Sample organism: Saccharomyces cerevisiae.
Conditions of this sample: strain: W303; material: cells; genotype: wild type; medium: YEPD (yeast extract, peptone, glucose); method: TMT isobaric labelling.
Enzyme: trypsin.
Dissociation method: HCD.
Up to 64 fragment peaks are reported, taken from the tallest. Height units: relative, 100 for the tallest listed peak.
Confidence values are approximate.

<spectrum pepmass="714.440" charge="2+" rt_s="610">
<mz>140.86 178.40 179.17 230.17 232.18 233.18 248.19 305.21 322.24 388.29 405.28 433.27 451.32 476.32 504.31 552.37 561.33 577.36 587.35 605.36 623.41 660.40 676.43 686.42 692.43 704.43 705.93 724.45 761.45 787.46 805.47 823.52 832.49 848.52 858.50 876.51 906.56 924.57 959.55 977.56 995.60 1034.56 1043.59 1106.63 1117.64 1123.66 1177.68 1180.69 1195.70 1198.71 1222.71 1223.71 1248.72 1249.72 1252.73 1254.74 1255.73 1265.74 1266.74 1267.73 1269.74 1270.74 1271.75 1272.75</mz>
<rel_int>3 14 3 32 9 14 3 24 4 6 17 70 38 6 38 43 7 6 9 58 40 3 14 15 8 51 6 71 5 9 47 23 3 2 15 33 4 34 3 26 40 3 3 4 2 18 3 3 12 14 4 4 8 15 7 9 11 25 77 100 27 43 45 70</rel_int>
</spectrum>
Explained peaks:
- y1, 451.32
- y2, 552.37
- y3, 623.41
- y4, 724.45
- y5, 823.52
- y6, 924.57
- y7, 995.60
- b1, 433.27
- b2, 504.31
- b3, 605.36
- b4, 704.43
- b5, 805.47
- b6, 876.51
- b7, 977.56
- y6-H2O, 906.56
- b3-H2O, 587.35
- b4-H2O, 686.42
- b5-H2O, 787.46
- b6-H2O, 858.50
- b7-H2O, 959.55
- a1, 405.28
- a2, 476.32
- a3, 577.36
- a4, 676.43
- a6, 848.52
- prec-NH3 2+, 705.93
- cleaved tag, 305.21
Plausible peptides:
1) [TMTpro]-QATVTATK[TMTpro]: almost certain, 99%
Mods: a TMTpro tag on the N-terminus and a TMTpro tag on K8; Calculated monoisotopic mass: 1426.8641 Da; Matched intensity: 54%; Bond coverage: 7 of 7; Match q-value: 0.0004; Protein: cAMP-dependent protein kinase regulatory subunit (BCY1, P07278); Observed mass: 1426.865 Da